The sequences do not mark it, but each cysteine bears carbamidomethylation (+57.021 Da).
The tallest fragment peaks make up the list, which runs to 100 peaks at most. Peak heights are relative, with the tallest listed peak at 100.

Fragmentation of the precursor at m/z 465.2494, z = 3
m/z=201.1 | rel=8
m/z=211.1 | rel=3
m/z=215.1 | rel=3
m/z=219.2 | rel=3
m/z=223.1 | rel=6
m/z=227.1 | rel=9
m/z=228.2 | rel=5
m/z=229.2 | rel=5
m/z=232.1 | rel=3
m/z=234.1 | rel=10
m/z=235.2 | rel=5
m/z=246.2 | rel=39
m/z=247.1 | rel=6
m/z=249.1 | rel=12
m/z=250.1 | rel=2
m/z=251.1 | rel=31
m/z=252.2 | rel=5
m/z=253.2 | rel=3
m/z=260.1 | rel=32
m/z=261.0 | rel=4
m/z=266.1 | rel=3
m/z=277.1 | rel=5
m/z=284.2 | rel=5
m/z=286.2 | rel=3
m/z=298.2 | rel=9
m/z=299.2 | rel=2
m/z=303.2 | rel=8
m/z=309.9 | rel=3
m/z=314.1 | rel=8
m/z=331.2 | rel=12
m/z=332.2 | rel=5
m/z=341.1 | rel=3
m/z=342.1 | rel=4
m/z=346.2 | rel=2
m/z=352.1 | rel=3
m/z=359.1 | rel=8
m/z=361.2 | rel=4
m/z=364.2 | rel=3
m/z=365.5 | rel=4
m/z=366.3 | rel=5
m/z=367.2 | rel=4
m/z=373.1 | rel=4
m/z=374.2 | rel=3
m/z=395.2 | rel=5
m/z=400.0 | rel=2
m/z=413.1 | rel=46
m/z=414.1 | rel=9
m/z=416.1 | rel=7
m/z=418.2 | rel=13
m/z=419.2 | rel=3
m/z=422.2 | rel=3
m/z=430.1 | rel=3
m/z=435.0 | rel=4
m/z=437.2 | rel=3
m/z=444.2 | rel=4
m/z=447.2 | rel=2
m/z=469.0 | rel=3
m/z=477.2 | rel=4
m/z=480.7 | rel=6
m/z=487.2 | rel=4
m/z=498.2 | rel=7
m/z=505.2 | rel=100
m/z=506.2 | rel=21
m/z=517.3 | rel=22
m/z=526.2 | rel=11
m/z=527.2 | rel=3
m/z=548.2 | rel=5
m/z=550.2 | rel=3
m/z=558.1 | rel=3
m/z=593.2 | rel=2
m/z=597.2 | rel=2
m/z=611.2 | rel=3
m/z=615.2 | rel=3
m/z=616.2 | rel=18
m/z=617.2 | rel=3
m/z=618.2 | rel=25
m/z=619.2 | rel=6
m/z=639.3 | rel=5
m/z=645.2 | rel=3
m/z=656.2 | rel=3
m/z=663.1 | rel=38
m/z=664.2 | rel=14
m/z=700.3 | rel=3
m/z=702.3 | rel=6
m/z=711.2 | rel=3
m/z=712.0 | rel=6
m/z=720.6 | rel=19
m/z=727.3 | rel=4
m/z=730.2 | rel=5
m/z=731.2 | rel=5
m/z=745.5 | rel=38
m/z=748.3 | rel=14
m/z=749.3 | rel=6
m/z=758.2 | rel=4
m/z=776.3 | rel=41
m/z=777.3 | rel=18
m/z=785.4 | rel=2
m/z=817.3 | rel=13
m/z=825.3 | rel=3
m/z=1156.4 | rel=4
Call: LHPEADLISGDVK, probability 99%
Mods: none; Formula: C61H100N16O21; Monoisotopic mass: 1392.7249 Da; Explained intensity: 42%; Bond coverage: 9 of 12; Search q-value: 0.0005; From protein: D-aminopeptidase (dppA, P26902); Protein positions: 71-83; Species: Bacillus subtilis; Precursor neutral mass: 1392.726 Da
Peak assignments: 223.1 -> a2 | 246.2 -> y2 | 251.1 -> b2 | 361.2 -> y3 | 418.2 -> y4 | 419.2 -> y4+i | 477.2 -> b4 | 505.2 -> y5 | 506.2 -> y5+i | 517.3 -> b10²⁺ | 548.2 -> b5 | 618.2 -> y6 | 619.2 -> y6+i | 663.1 -> b6 | 664.2 -> b6+i | 776.3 -> b7 | 777.3 -> b7+i

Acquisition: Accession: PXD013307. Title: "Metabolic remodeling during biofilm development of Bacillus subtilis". The material is from Bacillus subtilis subsp. subtilis NCIB 3610 = ATCC 6051 = DSM 10. Recorded for this sample: strain: NCIB 3610; material: pellicle biofilm cells; time: 32 h. Enzyme: trypsin. The method of fragmentation was HCD. Fragment m/z values are accurate only to about 0.5.